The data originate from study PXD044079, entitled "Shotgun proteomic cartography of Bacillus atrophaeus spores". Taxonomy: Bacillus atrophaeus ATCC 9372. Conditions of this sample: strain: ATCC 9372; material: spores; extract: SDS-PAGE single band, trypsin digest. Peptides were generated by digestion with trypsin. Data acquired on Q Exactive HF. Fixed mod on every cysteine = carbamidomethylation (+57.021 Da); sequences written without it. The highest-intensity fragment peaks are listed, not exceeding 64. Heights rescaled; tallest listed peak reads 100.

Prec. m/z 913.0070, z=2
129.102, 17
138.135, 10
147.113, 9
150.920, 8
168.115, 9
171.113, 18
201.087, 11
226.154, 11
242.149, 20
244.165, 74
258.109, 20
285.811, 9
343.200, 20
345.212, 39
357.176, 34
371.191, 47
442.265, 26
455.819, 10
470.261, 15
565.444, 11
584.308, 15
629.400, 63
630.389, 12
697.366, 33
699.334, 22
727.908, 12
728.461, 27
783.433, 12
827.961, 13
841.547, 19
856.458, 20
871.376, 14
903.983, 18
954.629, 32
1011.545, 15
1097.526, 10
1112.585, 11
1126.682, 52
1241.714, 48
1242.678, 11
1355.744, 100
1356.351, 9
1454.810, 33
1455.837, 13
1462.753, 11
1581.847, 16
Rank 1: IGAEVNDGDLLVGKVTPK
Reliability: 99%
Mods: none
Calculated mass: 1823.9993 Da
Share of listed intensity explained: 80%
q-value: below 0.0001
Species: Bacillus atrophaeus
Stretches of unproven order: G8-D9, G13-V15
Annotation:
- 129.102: y1-H2O+
- 147.113: y1+
- 171.113: b2+
- 201.087: internal AE
- 226.154: y2-H2O+
- 242.149: b3+
- 244.165: y2+
- 258.109: internal GAE
- 345.212: y3+
- 357.176: internal GAEV
- 371.191: b4+
- 442.265: a5+
- 470.261: b5+
- 584.308: b6+
- 629.400: y6+
- 699.334: b7+
- 727.908: y14++
- 728.461: y7+
- 783.433: y15-H2O++
- 827.961: y16++
- 841.547: y8+
- 856.458: y17++
- 871.376: b9+
- 954.629: y9+
- 1097.526: b11+
- 1126.682: y11+
- 1241.714: y12+
- 1355.744: y13+
- 1454.810: y14+
- 1581.847: b16+